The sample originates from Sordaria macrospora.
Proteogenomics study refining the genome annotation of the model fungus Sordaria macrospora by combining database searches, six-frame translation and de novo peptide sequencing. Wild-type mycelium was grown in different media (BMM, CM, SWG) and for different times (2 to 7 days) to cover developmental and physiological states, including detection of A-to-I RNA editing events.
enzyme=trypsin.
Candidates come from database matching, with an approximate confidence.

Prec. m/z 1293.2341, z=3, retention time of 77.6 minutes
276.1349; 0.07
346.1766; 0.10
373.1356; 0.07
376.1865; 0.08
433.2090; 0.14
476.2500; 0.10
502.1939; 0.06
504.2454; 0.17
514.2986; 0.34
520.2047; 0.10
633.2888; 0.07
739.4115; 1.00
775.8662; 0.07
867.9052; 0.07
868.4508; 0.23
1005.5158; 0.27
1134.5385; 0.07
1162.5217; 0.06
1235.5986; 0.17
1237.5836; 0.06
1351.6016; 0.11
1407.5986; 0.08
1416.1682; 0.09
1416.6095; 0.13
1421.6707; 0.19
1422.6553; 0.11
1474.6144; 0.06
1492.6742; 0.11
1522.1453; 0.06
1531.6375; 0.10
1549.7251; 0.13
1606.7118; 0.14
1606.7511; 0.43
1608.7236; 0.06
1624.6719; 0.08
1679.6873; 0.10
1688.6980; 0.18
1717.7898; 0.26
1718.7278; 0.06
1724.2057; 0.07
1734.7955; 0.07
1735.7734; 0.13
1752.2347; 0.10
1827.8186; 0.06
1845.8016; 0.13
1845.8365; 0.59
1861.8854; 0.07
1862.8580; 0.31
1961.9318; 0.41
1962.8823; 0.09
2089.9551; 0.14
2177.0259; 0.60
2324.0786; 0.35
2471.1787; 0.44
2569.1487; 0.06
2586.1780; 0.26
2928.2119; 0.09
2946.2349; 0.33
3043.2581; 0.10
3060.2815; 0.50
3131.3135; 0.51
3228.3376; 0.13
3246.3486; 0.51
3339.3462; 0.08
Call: DLFGAEDANDEDDFFSQVQQGGAGETEHEPQPLER
Confidence: confident
Competing matches: none found
Modified residues: none
Theoretical neutral mass: 3876.6623 Da
From protein: Protein transport protein sec16 (SMACR_02664, A0A8S9A4I7)
Protein positions: 351-385
Species: Sordaria macrospora
Neutral mass: 3876.680 Da
Residues the ladder does not order: D1-F3, D7-D12, S16-Q17, G22-A23, G24-E25, P30-Q31, P32-R35
Explained peaks: 514.2986: y4 | 739.4115: y6 | 868.4508: y7 | 1005.5158: y8 | 1134.5385: y9 | 1235.5986: y10 | 1421.6707: y12 | 1549.7251: y14 | 1606.7511: y15 | 1734.7955: y16 | 867.9052: y16(2+) | 1862.8580: y17 | 1961.9318: y18 | 2177.0259: y20 | 2324.0786: y21 | 2471.1787: y22 | 2586.1780: y23 | 376.1865: b3 | 433.2090: b4 | 504.2454: b5 | 633.2888: b6 | 1717.7898: y16-NH3 | 1845.8365: y17-NH3 | 2569.1487: y23-NH3 | 2928.2119: y26-NH3 | 3228.3376: y29-NH3 | 476.2500: a5 | 276.1349: int FGA | 373.1356: int GAED